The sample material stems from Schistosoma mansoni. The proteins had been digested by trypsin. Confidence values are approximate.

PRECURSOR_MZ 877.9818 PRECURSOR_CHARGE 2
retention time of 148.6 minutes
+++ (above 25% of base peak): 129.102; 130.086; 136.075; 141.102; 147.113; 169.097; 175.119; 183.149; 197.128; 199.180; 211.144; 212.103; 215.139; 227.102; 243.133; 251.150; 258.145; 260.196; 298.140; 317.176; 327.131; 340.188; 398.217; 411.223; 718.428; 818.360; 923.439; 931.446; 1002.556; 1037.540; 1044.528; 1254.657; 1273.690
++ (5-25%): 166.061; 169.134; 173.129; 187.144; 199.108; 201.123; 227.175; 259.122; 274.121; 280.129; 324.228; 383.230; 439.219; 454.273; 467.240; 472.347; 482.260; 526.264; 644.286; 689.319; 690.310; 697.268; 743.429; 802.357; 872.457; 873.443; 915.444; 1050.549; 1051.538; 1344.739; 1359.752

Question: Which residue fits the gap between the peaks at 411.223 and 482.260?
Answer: The peaks are 71.037 apart, matching alanine (A) with residue mass 71.037.

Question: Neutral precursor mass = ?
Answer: 1753.949 Da, where the mass equals 2 times (m/z − 1.00728).

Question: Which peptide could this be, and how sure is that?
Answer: APELASAIDQSAELVIK - 99%

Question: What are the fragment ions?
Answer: b3 = 298.140; y1-H2O = 129.102; internal PEL = 340.188; y1 = 147.113; b2 = 169.097; b4 = 411.223; y12 = 1273.690; a2 = 141.102; y2 = 260.196; y1-NH3 = 130.086; a4 = 383.230; y13 = 1344.739; b5 = 482.260; b3-H2O = 280.129; y4 = 472.347

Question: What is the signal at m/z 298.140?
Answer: That peak, m/z 298.140, is b3: the first 3 residues (APE), charge 1+.